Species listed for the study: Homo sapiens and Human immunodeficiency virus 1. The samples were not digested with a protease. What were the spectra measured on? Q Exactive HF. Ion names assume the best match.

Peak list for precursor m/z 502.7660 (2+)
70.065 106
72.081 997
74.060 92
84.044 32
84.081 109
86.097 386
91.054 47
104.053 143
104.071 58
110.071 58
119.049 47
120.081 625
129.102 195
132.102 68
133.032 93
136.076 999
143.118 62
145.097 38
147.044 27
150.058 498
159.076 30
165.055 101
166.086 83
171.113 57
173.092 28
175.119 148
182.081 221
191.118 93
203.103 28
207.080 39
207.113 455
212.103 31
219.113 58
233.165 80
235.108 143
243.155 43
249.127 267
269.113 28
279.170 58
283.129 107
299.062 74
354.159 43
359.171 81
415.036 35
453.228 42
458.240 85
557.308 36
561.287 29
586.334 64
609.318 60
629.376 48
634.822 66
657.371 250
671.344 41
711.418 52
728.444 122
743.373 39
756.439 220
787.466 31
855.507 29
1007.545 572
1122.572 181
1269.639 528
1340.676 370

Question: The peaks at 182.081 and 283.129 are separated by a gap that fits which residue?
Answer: For a gap of 101.048, the match is threonine (T), with residue mass 101.048.

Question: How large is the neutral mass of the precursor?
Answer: Taking the proton mass 1.00728 off the m/z and then multiplying by 2 gives 1003.517 Da.

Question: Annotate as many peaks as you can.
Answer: {"182.081": "y1 +Y", "283.129": "y2 +T", "354.159": "b3 +ICH", "453.228": "b4 +V", "609.318": "b6 +VG", "72.081": "V immonium", "74.060": "T immonium", "86.097": "L/I immonium", "110.071": "H immonium", "136.076": "Y immonium"}

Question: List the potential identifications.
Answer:
#1 ICHVVGITY | 95%

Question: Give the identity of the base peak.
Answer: The peak at m/z 136.076 is assigned to Y immonium, which represents the immonium ion of tyrosine.

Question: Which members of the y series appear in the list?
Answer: y1 and y2.

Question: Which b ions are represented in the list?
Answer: b3, b4 and b6.

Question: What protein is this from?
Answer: Eukaryotic translation initiation factor 3 subunit K (EIF3K, Q9UBQ5, Homo sapiens), residues 142 to 150.